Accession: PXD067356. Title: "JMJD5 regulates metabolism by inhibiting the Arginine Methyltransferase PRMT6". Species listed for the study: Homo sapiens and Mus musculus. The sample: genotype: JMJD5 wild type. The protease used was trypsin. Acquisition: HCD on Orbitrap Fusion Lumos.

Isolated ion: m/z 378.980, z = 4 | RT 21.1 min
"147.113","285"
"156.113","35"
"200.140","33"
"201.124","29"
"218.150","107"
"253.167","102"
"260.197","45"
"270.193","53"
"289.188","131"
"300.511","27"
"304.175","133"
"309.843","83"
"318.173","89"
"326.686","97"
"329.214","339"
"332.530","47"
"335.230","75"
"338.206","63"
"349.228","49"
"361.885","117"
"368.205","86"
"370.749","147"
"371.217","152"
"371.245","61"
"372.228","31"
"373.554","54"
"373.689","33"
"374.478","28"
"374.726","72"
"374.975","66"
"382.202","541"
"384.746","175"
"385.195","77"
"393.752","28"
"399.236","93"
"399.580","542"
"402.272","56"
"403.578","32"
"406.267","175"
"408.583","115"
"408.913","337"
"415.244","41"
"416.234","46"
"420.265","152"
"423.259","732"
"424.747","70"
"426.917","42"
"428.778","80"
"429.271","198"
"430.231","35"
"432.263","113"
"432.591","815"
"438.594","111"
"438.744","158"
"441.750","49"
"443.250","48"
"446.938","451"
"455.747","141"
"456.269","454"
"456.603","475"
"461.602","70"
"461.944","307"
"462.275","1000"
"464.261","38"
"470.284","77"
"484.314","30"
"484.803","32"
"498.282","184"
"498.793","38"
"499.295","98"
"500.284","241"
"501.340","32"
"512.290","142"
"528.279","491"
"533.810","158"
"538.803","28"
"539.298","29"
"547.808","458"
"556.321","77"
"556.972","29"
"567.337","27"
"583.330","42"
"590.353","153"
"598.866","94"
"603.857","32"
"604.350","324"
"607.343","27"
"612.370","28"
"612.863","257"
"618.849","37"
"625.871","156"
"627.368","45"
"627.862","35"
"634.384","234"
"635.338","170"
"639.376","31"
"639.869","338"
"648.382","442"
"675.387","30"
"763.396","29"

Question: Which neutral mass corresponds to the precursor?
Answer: 1511.891 Da, calculated as (m/z − 1.00728) × 4.

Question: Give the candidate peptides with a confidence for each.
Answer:
#1 LREESRRLALAAK [very high]

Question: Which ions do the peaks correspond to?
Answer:
147.113 → y1
218.150 → y2
289.188 → y3
402.272 → y4
329.214 → y9^3+
372.228 → y10^3+
415.244 → y11^3+
270.193 → b2
399.236 → b3
528.279 → b4
464.261 → b7^2+
309.843 → b7^3+
556.321 → b9^2+
371.217 → b9^3+
612.863 → b10^2+
408.913 → b10^3+
648.382 → b11^2+
432.591 → b11^3+
456.269 → b12^3+
200.140 → y2-H2O
201.124 → y2-NH3
484.314 → y9-H2O^2+
484.803 → y9-NH3^2+
253.167 → b2-NH3
455.747 → b7-NH3^2+
512.290 → b8-NH3^2+
547.808 → b9-NH3^2+
603.857 → b10-H2O^2+
604.350 → b10-NH3^2+
639.376 → b11-H2O^2+
639.869 → b11-NH3^2+
675.387 → b12-NH3^2+
371.245 → a3
500.284 → a4
374.478 → precursor-H2O^4+
374.726 → precursor-NH3^4+
374.975 → precursor-NH3^4+ isotope
456.603 → b12^3+ isotope
Likely also present: NRNLHQLLK, charge 3, m/z 379.23; its peaks: y2 260.197, b3 385.195, b4 498.282, y4 501.340, b5 635.338, b6 763.396